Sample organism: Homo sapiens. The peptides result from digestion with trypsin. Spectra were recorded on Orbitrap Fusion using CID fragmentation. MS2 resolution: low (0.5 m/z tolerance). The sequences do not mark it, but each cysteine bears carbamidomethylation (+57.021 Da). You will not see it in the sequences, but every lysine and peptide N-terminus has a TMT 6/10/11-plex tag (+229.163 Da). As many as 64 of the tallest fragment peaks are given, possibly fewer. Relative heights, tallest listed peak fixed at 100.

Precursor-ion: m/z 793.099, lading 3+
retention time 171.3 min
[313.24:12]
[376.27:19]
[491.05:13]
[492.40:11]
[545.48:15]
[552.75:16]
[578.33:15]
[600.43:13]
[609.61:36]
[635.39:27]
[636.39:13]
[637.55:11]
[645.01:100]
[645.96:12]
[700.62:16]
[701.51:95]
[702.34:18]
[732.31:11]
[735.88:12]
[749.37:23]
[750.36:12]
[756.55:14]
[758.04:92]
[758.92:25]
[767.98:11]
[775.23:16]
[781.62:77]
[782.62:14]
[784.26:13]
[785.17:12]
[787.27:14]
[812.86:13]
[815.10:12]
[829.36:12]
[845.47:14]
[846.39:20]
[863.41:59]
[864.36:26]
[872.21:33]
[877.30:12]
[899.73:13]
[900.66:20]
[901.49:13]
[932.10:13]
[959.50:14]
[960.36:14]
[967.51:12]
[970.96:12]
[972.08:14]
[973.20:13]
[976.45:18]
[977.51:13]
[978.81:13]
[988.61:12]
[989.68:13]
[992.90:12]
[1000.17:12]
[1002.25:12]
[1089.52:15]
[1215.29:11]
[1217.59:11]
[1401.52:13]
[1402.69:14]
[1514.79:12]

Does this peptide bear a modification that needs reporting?
No, there is none to report.

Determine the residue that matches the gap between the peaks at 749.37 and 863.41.
The distance between the peaks is 114.04, which fits the residue mass of asparagine (N), 114.04.

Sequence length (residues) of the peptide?
Peptide length = 18 residues.

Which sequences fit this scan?
ESTSLLDELALINNGSDK (99%)

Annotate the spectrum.
645.01 -> b10++, 701.51 -> b11++, 758.04 -> b12++, 863.41 -> y6, 609.61 -> b9++, 872.21 -> b14++, 635.39 -> y4, 864.36 -> y6 iso1, 749.37 -> y5, 846.39 -> y6-NH3, 900.66 -> b15++, 376.27 -> y1, 976.45 -> y7, 545.48 -> y8++, 1089.52 -> y8, 578.33 -> y3, 787.27 -> precursor-H2O+++, 1402.69 -> y11, 959.50 -> y7-NH3, 636.39 -> y4 iso1, 977.51 -> y7 iso1, 600.43 -> b9-H2O++, 750.36 -> y5 iso1, 1514.79 -> b12, 815.10 -> b13++, 1217.59 -> b9, 732.31 -> y5-NH3

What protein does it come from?
SEC14 domain and spectrin repeat-containing protein 1 (SESTD1, Q86VW0), residues 169 to 186.

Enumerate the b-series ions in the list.
b9, b10, b11, b12, b13, b14 and b15.